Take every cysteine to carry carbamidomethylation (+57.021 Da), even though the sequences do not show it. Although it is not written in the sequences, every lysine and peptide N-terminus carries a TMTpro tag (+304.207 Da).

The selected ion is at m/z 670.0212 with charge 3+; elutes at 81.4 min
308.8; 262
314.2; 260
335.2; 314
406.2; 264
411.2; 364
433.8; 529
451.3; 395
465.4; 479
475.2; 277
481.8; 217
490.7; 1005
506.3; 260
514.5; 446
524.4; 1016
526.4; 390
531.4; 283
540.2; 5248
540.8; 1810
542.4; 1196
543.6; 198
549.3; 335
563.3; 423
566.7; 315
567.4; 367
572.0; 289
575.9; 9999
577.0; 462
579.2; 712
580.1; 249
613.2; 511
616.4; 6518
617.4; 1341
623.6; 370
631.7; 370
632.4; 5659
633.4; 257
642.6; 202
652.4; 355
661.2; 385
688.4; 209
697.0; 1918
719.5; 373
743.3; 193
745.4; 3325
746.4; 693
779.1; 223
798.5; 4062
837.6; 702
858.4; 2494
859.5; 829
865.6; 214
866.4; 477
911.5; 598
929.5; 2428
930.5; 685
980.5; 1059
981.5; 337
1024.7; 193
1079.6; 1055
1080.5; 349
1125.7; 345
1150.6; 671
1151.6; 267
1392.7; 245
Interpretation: LEDGFNVALEPLACR
Conf.: 99%
Other candidates: none in contention
PTMs: only the fixed ones
Chemical formula: C82[13C]7H143N21[15N]2O27S
Mass error: -0.1 ppm
Matched intensity: 73%
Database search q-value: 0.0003
Measured neutral mass: 2007.042 Da
Identified fragments:
m/z 335.2: y2
m/z 406.2: y3
m/z 616.4: y5
m/z 308.8: y5^2
m/z 745.4: y6
m/z 858.4: y7
m/z 929.5: y8
m/z 465.4: y8^2
m/z 572.0: y10^2
m/z 719.5: b4
m/z 866.4: b5
m/z 980.5: b6
m/z 490.7: b6^2
m/z 1079.6: b7
m/z 540.2: b7^2
m/z 1150.6: b8
m/z 575.9: b8^2
m/z 632.4: b9^2
m/z 1392.7: b10
m/z 697.0: b10^2
m/z 837.6: b13^2
m/z 911.5: y8-H2O
m/z 531.4: b7-H2O^2
m/z 617.4: y5 M+1
m/z 746.4: y6 M+1
m/z 859.5: y7 M+1
m/z 930.5: y8 M+1
m/z 981.5: b6 M+1
m/z 1080.5: b7 M+1
m/z 1151.6: b8 M+1

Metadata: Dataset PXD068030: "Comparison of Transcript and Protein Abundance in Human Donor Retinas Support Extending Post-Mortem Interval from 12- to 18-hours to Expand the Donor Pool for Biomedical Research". Species of origin: Homo sapiens. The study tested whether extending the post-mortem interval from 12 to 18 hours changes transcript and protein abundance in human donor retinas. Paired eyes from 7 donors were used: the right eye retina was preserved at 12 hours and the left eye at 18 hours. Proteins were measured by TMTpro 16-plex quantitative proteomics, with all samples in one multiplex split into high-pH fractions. Recorded for this sample: material: retina (macular punch inferior to fovea); mixed in multiplex: post-mortem interval 12 h and 18 h, 7 donors; fraction: high pH fraction 26% acetonitrile. Digest: trypsin. Instrument: Orbitrap Eclipse; fragmentation: CID. Expect fragment mass errors of up to 0.5 m/z.